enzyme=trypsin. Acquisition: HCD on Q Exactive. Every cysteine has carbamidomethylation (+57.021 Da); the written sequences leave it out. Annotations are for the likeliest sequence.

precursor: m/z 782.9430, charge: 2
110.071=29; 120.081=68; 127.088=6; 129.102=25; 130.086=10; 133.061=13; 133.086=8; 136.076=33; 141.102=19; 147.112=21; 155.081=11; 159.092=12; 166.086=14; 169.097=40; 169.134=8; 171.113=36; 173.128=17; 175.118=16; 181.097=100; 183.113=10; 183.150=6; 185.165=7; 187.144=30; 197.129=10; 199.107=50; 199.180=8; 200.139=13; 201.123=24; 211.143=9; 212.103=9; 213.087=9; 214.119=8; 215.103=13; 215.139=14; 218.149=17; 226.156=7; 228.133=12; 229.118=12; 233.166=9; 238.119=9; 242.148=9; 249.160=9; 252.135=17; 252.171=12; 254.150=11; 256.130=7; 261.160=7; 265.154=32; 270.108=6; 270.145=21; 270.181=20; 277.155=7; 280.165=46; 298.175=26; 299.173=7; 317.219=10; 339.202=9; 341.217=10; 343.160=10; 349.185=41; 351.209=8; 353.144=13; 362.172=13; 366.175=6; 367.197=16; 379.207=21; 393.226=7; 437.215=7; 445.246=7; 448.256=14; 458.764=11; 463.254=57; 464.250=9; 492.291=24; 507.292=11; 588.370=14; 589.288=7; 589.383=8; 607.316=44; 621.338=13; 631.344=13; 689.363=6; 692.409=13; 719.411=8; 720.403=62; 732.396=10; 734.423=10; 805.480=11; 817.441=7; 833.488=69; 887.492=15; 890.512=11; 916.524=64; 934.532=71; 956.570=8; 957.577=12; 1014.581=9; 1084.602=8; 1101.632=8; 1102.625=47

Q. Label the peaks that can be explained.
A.
* 110.071 = imm(H)
* 120.081 = imm(F)
* 166.086 = y1
* 171.113 = b2
* 242.148 = b3
* 252.135 = TPA-H2O internal
* 265.154 = y2
* 270.145 = TPA internal
* 280.165 = PTV-H2O internal
* 298.175 = PTV internal
* 366.175 = HLD internal
* 367.197 = TPAP internal
* 379.207 = b4
* 393.226 = AAHL internal
* 437.215 = AHLD internal
* 445.246 = y4-H2O
* 458.764 = b9-H2O^2
* 463.254 = y4
* 492.291 = b5
* 507.292 = b10-H2O^2
* 607.316 = b6
* 631.344 = y6
* 692.409 = a7
* 720.403 = b7
* 732.396 = y7
* 833.488 = b8
* 916.524 = b9-H2O
* 934.532 = b9
* 1084.602 = b11-H2O
* 1102.625 = b11

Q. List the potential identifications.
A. VAAHLDLLTPAPTVF (high)

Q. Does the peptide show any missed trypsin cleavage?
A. Zero missed sites.

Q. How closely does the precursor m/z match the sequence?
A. With a calculated m/z of 782.9403, the error comes to +3.4 ppm.